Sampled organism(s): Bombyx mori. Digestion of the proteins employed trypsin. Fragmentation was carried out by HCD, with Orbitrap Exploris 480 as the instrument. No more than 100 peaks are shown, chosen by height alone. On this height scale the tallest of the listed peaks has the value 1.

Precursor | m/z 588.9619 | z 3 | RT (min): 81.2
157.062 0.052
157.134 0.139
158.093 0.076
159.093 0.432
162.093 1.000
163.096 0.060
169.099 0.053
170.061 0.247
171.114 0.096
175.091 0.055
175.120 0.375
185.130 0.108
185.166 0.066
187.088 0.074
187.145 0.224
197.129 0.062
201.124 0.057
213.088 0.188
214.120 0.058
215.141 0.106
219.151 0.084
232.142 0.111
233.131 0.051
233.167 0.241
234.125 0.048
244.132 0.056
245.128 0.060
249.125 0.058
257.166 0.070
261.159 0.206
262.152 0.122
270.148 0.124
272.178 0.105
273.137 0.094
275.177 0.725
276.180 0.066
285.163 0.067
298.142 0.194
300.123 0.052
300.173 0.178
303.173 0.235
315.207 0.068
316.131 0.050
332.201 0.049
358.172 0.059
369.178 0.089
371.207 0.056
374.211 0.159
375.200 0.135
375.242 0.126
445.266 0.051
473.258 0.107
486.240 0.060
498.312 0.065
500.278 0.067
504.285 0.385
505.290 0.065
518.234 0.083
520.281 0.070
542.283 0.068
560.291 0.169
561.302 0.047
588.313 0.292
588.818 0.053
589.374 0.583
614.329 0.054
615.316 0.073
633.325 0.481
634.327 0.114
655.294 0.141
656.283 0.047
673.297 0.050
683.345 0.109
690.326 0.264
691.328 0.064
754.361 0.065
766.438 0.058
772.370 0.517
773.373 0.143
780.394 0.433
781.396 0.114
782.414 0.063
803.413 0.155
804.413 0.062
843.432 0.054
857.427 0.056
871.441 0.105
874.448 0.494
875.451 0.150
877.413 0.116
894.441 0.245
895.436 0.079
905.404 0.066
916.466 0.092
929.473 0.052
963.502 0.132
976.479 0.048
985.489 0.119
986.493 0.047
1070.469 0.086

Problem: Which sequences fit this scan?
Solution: KMNVSPDVNFEELSR
ID confidence: 0.99
Close rivals: none found

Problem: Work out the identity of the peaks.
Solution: 772.370 b7, 633.325 y5, 780.394 y6, 504.285 y4, 175.120 y1, 894.441 y7, 560.291 b5, 773.373 b7 isotope, 375.242 y3, 262.152 y2, 985.489 b9, 877.413 y7-NH3, 634.327 y5 isotope, 781.396 y6 isotope, 473.258 b4, 871.441 b8, 895.436 y7 isotope, 158.093 y1-NH3, 615.316 y5-H2O, 542.283 b5-H2O, 754.361 b7-H2O, 505.290 y4 isotope, 245.128 y2-NH3, 244.132 y4-NH3++, 300.123 SPD internal, 445.266 a4, 976.479 y8-NH3, 986.493 b9 isotope